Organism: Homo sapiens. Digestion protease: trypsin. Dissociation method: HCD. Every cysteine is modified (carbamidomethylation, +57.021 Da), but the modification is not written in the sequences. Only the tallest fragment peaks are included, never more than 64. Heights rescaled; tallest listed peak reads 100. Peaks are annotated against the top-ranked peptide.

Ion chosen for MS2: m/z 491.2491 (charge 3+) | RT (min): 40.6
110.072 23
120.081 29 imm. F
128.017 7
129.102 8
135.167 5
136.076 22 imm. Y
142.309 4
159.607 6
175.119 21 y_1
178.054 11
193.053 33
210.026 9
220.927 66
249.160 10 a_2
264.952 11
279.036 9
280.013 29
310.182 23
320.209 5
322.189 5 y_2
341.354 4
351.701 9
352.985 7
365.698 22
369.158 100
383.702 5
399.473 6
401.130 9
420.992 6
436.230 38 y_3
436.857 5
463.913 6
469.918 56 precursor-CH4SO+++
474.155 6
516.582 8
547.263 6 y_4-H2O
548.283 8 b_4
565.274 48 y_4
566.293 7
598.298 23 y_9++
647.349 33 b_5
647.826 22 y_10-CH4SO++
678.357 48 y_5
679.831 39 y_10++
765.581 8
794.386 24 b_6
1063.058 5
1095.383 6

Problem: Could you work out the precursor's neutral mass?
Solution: Subtract 1.00728 from the m/z and multiply the result by 3: 1470.725 Da.

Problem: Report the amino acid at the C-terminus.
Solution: Residue: arginine (R).

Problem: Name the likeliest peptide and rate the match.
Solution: {"LYRDVM[+15.9949]LENFR": 0.99}

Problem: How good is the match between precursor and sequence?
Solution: Using the theoretical m/z of 491.2503, one obtains an error of -2.4 ppm.

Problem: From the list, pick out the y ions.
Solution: y1, y2, y3, y4, y5, y9 and y10.

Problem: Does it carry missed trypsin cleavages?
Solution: Yes, 1: after R3.